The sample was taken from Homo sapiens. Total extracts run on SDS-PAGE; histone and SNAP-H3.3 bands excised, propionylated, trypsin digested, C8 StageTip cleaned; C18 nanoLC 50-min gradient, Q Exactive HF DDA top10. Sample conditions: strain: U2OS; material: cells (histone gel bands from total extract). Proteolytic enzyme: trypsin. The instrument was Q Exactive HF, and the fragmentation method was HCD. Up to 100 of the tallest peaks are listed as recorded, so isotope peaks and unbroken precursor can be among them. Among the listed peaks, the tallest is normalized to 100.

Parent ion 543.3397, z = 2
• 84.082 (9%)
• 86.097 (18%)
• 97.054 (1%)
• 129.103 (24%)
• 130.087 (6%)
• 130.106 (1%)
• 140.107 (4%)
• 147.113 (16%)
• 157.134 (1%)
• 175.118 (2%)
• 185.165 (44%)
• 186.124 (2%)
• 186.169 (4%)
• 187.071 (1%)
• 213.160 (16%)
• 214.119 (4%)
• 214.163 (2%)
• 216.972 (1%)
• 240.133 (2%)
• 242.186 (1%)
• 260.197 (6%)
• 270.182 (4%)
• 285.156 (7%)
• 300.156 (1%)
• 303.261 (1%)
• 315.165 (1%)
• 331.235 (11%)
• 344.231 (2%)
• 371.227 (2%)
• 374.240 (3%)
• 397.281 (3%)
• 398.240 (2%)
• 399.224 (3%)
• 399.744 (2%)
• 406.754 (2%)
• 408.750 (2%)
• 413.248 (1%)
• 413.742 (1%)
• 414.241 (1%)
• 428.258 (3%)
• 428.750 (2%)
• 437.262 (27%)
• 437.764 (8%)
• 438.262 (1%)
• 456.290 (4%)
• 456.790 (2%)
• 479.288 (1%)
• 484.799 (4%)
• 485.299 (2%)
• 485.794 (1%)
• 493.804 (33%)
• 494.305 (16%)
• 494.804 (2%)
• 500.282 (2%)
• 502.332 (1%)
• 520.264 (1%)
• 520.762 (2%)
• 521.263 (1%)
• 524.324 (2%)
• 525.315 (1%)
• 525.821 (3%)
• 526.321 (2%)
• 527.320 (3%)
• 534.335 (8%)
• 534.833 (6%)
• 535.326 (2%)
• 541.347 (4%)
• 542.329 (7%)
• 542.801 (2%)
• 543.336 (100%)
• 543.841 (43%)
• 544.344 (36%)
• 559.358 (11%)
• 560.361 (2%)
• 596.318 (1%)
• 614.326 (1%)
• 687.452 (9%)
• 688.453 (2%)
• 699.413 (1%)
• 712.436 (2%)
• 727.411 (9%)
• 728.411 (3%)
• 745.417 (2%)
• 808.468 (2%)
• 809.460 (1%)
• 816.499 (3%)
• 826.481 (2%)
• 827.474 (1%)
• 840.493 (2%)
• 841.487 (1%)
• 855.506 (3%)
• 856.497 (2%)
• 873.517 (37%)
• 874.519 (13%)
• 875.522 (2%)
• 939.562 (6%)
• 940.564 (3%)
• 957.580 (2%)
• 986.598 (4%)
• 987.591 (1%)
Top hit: VLGEKGKNIK (confident)
Chemical formula: C48H88N14O14
Species: Homo sapiens
Precursor neutral mass: 1084.665 Da
Assigned peaks: 147.113 y1 | 260.197 y2 | 374.240 y3 | 502.332 y4 | 559.358 y5 | 687.452 y6 | 344.231 y6²⁺ | 816.499 y7 | 408.750 y7²⁺ | 873.517 y8 | 437.262 y8²⁺ | 986.598 y9 | 493.804 y9²⁺ | 213.160 b2 | 270.182 b3 | 399.224 b4 | 527.320 b5 | 712.436 b7 | 826.481 b8 | 413.742 b8²⁺ | 939.562 b9 | 129.103 y1-H2O | 130.087 y1-NH3 | 399.744 y7-H2O²⁺ | 855.506 y8-H2O | 856.497 y8-NH3 | 428.258 y8-H2O²⁺ | 428.750 y8-NH3²⁺ | 484.799 y9-H2O²⁺ | 808.468 b8-H2O | 809.460 b8-NH3 | 185.165 a2 | 242.186 a3 | 371.227 a4 | 534.335 p-H2O²⁺ | 543.336 p²⁺ | 186.124 internal KG | 187.071 internal GE | 300.156 internal LGE | 315.165 internal GEK | 413.248 internal GKNI | 84.082 imm(K-NH3) | 86.097 imm(L/I) | 130.106 y1-H2O M+1 | 186.169 a2 M+1 | 214.163 b2 M+1 | 414.241 b8²⁺ M+1 | 437.764 y8²⁺ M+1 | 438.262 y8²⁺ M+2 | 485.299 y9-H2O²⁺ M+1 | 494.305 y9²⁺ M+1 | 494.804 y9²⁺ M+2 | 534.833 p-H2O²⁺ M+1 | 543.841 p²⁺ M+1 | 544.344 p²⁺ M+2 | 560.361 y5 M+1 | 688.453 y6 M+1 | 874.519 y8 M+1 | 875.522 y8 M+2 | 940.564 b9 M+1